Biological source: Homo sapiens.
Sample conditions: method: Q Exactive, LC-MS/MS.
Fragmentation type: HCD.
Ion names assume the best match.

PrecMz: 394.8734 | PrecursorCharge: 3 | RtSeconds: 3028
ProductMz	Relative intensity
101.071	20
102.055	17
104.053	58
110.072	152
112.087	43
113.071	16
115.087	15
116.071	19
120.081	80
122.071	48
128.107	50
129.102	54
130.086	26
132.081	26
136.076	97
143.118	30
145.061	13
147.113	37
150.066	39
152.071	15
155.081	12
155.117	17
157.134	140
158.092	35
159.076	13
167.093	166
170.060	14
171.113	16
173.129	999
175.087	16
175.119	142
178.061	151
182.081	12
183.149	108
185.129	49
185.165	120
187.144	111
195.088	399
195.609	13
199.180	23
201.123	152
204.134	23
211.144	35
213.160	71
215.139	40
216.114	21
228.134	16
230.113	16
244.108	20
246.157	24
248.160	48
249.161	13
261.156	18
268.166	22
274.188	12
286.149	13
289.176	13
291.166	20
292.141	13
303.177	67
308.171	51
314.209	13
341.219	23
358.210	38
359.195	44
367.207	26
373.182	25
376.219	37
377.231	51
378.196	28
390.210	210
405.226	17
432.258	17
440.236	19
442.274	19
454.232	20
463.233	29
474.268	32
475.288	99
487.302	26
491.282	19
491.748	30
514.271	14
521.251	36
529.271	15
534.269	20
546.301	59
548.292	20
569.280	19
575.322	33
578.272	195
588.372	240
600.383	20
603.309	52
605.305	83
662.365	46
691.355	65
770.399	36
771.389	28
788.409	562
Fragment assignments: 175.12 y1+, 246.16 y2+, 303.18 y3+, 390.21 y4+, 195.61 y4++, 521.25 y5+, 578.27 y6+, 691.36 y7+, 788.41 y8+, 463.23 y9++, 491.75 y10++, 548.29 y11++, 201.12 b2+, 662.37 b7+, 158.09 y1-NH3+, 286.15 y3-NH3+, 373.18 y4-NH3+, 770.40 y8-H2O+, 771.39 y8-NH3+, 454.23 y9-H2O++, 173.13 a2+, 143.12 internal LG-CO, 145.06 internal SG, 167.09 internal GH-CO, 171.11 internal LG, 183.15 internal PI-CO, 195.09 internal GH, 211.14 internal PI, 268.17 internal PIG, 292.14 internal GHP, 308.17 internal LGH, 405.23 internal LGHP, 104.05 M immonium, 110.07 H immonium, 112.09 R-NH3 immonium
Proposed peptides:
#1 SLGHPIGMSGAR (prob. 99%)
Mods: none | Chemical formula: C49H83N17O15S | Calculated monoisotopic mass: 1181.5975 Da | Explained intensity: 60% | Cleavages seen: 11 of 11 | Protein: Acetyl-CoA acetyltransferase, mitochondrial (ACAT1, P24752) | Position in protein: 382-393 | Taxon: Homo sapiens | Residues the ladder does not order: none